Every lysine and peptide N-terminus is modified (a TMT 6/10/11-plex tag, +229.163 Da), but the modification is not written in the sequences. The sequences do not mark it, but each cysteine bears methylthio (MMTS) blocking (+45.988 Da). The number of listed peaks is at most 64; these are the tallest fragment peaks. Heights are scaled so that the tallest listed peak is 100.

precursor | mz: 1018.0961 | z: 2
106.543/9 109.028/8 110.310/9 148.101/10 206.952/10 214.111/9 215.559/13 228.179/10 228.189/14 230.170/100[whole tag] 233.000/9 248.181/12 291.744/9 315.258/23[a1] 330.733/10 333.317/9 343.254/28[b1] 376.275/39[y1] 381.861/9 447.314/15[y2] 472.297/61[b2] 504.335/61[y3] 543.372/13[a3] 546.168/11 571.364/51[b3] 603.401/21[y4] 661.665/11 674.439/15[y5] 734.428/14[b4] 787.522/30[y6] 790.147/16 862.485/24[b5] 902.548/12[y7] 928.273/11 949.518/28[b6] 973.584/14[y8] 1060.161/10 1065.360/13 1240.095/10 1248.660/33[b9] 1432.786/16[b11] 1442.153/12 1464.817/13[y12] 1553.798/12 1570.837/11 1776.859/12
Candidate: LEVYQSIADLAVGAK, 99%
Modifications: only the fixed ones
Chemical formula: C87[13C]8H157N19[15N]2O27
Precursor mass error: +0.5 ppm
Share of listed intensity explained: 69%
Bond coverage: 14 of 14
From protein: Myosin-binding protein C, cardiac-type (MYBPC3, A0A5F9D9Z5)
Location: 546-560
Organism: Oryctolagus cuniculus

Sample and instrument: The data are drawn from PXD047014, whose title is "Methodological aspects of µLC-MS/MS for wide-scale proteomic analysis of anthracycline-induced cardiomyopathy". The sample was obtained from Oryctolagus cuniculus. Sample details: strain: New Zealand White; material: left ventricular myocardium; tmt channels: daunorubicin-treated and saline control, 3 animals each. enzyme=trypsin. Fragmentation was carried out by HCD, with Q Exactive as the instrument.